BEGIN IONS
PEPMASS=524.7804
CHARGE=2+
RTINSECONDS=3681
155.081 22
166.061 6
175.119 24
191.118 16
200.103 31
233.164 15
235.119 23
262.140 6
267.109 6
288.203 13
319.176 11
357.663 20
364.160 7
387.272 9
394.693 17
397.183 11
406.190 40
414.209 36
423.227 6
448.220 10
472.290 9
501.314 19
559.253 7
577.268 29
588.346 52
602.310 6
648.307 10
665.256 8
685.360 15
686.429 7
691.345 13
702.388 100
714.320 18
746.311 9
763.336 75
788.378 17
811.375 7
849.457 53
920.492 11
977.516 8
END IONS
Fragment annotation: y(1) at 175.119, b(3) at 200.103, y(2) at 288.203, y(3) at 387.272, y(4) at 501.314, y(5) at 588.346, y(6)-NH3 at 685.360, y(6) at 702.388, y(7) at 849.457, y(8) at 920.492, y(9) at 977.516
Proposed peptides:
- AGAFNSNVIR, 99%
Elemental formula: C45H73N15O14
Calculated mass: 1047.5461 Da
Bonds covered: 9 of 9
Observed mass: 1047.546 Da
Specificity: one end was not made by the enzyme

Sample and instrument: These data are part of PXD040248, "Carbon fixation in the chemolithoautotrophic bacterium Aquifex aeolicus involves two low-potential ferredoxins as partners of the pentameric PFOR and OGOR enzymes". Biological source: Aquifex aeolicus. Sample conditions: strain: VF5; material: cells; medium: SME mineral medium with thiosulfate under H2/CO2; time: late exponential phase; extract: total protein extract (5% SDS), S-Trap digestion. Digestion was done with trypsin. The spectra come from Q Exactive, and fragmentation was by HCD.